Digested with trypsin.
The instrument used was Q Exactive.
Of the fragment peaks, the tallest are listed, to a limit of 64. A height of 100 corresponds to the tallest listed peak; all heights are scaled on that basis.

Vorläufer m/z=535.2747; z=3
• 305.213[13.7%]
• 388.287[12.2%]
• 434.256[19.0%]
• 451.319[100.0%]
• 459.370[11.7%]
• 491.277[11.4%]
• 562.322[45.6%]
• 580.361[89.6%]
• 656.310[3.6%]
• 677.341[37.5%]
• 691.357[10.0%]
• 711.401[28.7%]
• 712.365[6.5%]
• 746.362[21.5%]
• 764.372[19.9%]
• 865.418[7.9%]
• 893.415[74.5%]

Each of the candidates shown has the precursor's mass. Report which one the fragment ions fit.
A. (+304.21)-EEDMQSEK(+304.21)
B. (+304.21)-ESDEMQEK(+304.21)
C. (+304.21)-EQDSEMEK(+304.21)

Result: C, (+304.21)-EQDSEMEK(+304.21).

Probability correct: 99%
Interpreted peaks:
305.21,whole tag
434.26,b1
451.32,y1
580.36,y2
677.34,b3
711.40,y3
746.36,b4-H2O
764.37,b4
865.42,a5
893.42,b5